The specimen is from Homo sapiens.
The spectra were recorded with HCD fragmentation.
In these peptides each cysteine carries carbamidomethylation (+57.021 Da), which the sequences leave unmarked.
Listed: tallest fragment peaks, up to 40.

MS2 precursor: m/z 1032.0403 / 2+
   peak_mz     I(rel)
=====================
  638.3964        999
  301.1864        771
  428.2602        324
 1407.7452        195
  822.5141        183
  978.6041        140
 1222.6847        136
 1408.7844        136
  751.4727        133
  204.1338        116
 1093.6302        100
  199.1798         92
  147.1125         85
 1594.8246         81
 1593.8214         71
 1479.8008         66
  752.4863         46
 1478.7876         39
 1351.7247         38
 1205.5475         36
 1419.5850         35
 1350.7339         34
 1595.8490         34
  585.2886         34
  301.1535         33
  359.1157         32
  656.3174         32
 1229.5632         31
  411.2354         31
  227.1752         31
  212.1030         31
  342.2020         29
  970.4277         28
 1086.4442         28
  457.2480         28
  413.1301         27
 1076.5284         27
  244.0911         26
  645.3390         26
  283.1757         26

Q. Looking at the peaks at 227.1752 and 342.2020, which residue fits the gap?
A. The observed gap, 115.0268, agrees with the residue mass of aspartate (D), 115.0269.

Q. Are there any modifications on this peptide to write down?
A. Nope.

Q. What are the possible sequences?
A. LIDQDAGQEDGVAIPLPGVR (99%)

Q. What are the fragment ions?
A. 199.1798 -> a2 | 227.1752 -> b2 | 244.0911 -> int DQ | 342.2020 -> b3 | 359.1157 -> int DQD | 411.2354 -> y4-NH3 | 428.2602 -> y4 | 585.2886 -> b5 | 638.3964 -> y6 | 656.3174 -> b6 | 751.4727 -> y7 | 822.5141 -> y8 | 978.6041 -> y10 | 1093.6302 -> y11 | 1222.6847 -> y12 | 1350.7339 -> y13 | 1407.7452 -> y14 | 1478.7876 -> y15 | 1479.8008 -> y15 isotope | 1593.8214 -> y16 | 1594.8246 -> y16 isotope

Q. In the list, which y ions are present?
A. y4, y6, y7, y8, y10, y11, y12, y13, y14, y15 and y16.

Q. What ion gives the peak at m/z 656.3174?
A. The ion b6 accounts for m/z 656.3174: the first 6 residues (LIDQDA), charge 1+.